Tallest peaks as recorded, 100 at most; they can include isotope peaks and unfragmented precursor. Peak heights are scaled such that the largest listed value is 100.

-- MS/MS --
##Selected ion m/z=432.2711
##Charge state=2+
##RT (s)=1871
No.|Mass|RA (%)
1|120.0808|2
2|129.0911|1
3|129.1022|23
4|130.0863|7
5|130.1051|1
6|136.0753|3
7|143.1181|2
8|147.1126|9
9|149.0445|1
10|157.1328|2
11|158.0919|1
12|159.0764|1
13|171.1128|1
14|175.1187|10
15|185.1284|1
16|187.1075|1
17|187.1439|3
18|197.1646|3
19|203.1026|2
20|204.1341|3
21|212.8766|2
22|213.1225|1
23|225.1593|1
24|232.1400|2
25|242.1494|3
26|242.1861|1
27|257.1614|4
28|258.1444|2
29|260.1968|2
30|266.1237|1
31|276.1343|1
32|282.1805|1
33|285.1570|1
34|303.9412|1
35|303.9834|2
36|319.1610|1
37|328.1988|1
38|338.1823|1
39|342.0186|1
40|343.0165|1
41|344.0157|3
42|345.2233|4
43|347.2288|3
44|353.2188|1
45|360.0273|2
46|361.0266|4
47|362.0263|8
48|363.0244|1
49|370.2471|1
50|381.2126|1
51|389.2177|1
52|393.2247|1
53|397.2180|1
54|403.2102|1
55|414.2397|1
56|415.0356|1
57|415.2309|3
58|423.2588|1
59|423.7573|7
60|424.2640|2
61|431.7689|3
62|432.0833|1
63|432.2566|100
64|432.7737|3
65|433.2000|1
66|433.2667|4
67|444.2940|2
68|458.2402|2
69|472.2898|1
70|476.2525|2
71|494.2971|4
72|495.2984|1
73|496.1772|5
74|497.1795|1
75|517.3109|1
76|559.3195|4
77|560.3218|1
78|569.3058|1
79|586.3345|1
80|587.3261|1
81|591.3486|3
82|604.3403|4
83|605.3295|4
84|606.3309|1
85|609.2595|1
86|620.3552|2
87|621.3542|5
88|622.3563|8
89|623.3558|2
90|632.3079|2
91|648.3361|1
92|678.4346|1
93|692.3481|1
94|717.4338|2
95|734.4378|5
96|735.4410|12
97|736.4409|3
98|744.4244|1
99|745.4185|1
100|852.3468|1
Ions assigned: immonium F at 120.0808, y1-H2O at 129.1022, y1-NH3 at 130.0863, y1-H2O 13C at 130.1051, y1 at 147.1126, b2-NH3 at 225.1593, b2 at 242.1861, y2 at 260.1968, y3 at 347.2288, b3-NH3 at 353.2188, b3 at 370.2471, int LQF at 389.2177, parent-NH3++ at 423.7573, int LQFS at 476.2525, y4 at 494.2971, y4 13C at 495.2984, b4 at 517.3109, b5-H2O at 586.3345, b5 at 604.3403, y5-NH3 at 605.3295, y5-NH3 13C at 606.3309, y5 at 622.3563, y5 13C at 623.3558, b6 at 717.4338, y6 at 735.4410, y6 13C at 736.4409
Possible sequences:
#1 KLQFSLK [very strong, 99%]
Mods: none
Formula: C41H70N10O10
Error: +0.0 ppm
Intensity explained: 30%
From protein: Transcription factor BTF3 (BTF3, P20290)
Protein positions: 87-93
Organism: Homo sapiens
Stretches of unproven order: none

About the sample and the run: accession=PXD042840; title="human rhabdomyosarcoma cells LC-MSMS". The sample derives from Homo sapiens. Protein digestion was performed with trypsin. The mass spectrometer used was Q Exactive HF, with HCD as the fragmentation method.